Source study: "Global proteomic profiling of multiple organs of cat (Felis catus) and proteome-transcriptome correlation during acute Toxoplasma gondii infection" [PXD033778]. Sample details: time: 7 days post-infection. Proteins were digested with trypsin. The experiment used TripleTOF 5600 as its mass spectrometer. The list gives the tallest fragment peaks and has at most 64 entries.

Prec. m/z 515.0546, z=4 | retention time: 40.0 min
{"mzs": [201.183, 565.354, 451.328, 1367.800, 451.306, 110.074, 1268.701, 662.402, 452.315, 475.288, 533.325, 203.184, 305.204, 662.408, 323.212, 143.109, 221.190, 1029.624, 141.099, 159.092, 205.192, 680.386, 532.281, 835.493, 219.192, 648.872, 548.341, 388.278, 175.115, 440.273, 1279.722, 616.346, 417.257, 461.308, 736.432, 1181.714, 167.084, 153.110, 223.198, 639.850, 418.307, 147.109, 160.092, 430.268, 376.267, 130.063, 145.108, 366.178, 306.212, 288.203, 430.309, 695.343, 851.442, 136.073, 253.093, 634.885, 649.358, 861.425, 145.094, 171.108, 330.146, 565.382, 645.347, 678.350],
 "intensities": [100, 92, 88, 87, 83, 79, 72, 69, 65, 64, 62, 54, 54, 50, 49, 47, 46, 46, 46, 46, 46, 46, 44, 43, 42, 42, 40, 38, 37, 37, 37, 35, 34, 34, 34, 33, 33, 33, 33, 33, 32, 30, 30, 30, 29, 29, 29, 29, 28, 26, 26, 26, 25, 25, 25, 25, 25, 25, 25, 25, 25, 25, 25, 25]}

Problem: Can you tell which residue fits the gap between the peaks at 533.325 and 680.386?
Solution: The residue matching the gap of 147.061 is phenylalanine (F), residue mass 147.068.

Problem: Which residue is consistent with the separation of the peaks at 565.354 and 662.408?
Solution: The observed gap, 97.054, agrees with the residue mass of proline (P), 97.053.

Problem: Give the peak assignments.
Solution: y2 +NK[+304.2054] at 565.35; y3 +P at 662.41; b2 +[+304.2054]-LD at 533.33; b3 +F at 680.39; b5++ +LR at 475.29; b8-H2O++ at 639.85; imm. Y at 136.07

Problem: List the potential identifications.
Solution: [+304.2054]-LDFLRPYSVPNK[+304.2054] (confidence 0.99)

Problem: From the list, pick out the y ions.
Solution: y2 and y3.

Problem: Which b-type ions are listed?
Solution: b2, b3 and b5.

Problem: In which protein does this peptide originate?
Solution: Proteasome subunit beta (PSMB7, A0ABI7Z326), residues 238 to 249.

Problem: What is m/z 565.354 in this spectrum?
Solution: Ion: y2. m/z: 565.354. Corresponds to the last 2 residues (NK), charge 1+.